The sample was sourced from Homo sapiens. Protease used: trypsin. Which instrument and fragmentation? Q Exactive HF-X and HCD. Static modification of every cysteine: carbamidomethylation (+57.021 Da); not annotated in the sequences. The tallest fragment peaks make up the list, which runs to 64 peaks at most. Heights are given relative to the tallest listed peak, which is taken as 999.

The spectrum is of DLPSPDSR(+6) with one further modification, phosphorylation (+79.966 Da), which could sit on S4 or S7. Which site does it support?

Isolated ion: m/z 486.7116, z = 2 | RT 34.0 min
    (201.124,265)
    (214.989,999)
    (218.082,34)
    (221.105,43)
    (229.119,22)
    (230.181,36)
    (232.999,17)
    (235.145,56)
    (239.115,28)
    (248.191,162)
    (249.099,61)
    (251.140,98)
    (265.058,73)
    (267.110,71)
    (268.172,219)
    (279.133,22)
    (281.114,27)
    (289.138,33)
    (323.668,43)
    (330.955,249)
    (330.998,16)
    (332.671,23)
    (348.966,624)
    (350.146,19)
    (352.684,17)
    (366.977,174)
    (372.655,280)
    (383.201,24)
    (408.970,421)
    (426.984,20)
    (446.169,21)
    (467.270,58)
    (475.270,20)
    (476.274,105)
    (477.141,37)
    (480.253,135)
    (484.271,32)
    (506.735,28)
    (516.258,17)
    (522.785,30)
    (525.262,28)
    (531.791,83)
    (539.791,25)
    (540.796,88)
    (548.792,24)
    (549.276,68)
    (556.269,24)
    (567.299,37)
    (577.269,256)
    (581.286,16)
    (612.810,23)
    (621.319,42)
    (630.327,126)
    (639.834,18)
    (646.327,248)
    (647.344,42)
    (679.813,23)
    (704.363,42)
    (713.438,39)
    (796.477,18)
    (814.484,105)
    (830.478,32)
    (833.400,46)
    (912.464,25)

On the basis of y2 at 268.172, y3 at 383.201 and y4 at 480.253, the site that fits is S4, not S7. The modification is located at S4, i.e. DLPS(ph)PDSR(+6).

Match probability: 99%
Peak annotations:
* 201.124 = a2
* 229.119 = b2
* 268.172 = y2
* 323.668 = y6-H3PO4++
* 372.655 = y6++
* 383.201 = y3
* 477.141 = internal-PS(ph)PD
* 480.253 = y4
* 549.276 = y5-H3PO4
* 646.327 = y6-H3PO4